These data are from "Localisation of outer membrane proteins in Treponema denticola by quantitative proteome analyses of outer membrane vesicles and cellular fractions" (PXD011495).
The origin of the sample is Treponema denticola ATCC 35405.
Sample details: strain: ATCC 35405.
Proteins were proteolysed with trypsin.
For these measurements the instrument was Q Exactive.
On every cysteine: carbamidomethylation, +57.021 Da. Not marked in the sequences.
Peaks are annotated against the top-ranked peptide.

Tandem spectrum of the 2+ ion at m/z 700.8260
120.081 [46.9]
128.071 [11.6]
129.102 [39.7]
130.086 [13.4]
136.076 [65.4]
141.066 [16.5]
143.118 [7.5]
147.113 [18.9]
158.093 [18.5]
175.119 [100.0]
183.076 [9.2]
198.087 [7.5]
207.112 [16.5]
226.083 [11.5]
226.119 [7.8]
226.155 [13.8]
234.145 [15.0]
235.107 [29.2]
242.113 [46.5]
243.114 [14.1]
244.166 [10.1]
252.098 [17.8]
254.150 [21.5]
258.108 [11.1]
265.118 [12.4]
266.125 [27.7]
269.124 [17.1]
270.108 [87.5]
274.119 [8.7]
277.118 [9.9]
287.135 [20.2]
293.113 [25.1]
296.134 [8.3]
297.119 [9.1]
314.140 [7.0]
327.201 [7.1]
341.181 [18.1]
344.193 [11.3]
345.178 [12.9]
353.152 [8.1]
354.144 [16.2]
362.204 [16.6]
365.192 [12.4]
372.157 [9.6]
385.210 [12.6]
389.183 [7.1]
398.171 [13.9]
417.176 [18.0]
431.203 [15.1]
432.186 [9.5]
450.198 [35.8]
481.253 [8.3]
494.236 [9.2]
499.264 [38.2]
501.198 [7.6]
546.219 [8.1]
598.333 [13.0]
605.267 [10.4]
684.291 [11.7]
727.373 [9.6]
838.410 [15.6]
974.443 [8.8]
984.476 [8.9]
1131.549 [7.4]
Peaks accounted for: b2 270.108, F immonium 120.081, a2 242.113, y1-H2O 129.102, y4 499.264, y1 147.113, b3 417.176, b2-H2O 252.098, y3 362.204, y7-NH3 838.410, y2 234.145, y1-NH3 130.086, y5 598.333, y3-NH3 345.178, VHQ internal 365.192, a1 128.071, y3-H2O 344.193, y6 727.373, QEVH internal 494.236, y8 984.476, y4-H2O 481.253, b4 546.219, y9 1131.549, a3 389.183
Leading candidate: [Delta:H(2)C(2)]-ENFEQEVHQSK, probability 0.90
Theoretical neutral mass: 1399.6368 Da
Precursor error: +0.5 ppm
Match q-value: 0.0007
Species: Treponema denticola
Precursor neutral mass: 1399.637 Da
Residues the ladder does not order: E1-N2